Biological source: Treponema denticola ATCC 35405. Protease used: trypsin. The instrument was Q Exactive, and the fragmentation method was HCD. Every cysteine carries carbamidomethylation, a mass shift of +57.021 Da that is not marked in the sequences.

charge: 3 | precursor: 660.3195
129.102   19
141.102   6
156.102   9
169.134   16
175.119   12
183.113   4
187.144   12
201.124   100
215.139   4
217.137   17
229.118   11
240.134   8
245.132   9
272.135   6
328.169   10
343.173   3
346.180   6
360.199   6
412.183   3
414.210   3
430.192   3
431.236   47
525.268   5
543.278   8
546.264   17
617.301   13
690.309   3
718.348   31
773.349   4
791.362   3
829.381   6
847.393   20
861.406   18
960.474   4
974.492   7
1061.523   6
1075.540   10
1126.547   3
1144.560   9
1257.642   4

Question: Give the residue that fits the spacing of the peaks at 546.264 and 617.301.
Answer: Observed 71.037, residue mass 71.037, matched to alanine (A).

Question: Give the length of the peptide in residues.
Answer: It has 18 residues.

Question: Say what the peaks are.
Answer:
| m/z | ion |
|---|---|
| 175.12 | y1 |
| 360.20 | y3 |
| 431.24 | y4 |
| 546.26 | y5 |
| 617.30 | y6 |
| 718.35 | y7 |
| 847.39 | y8 |
| 960.47 | y9 |
| 1061.52 | y10 |
| 229.12 | b2 |
| 272.14 | y2-17 |
| 343.17 | y3-17 |
| 414.21 | y4-17 |
| 829.38 | y8-18 |
| 1144.56 | y11-64 |
| 1257.64 | y12-64 |
| 201.12 | a2 |
| 187.14 | internal-TI-28 |
| 215.14 | internal-TI |
| 430.19 | internal-GDEK |

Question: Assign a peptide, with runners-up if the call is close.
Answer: DIGDEKIM[Oxidation]TIETADAANR [0.99]

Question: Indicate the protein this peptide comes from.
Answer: Flagellin (TDE_1477, Q73MN1), residues 181 to 198.

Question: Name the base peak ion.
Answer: m/z 201.124 is assigned as a2, that is, the first 2 residues (DI), charge 1+, minus CO.

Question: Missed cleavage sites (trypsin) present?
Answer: Missed cleavage count: 1; located after K6.

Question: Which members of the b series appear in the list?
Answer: b2.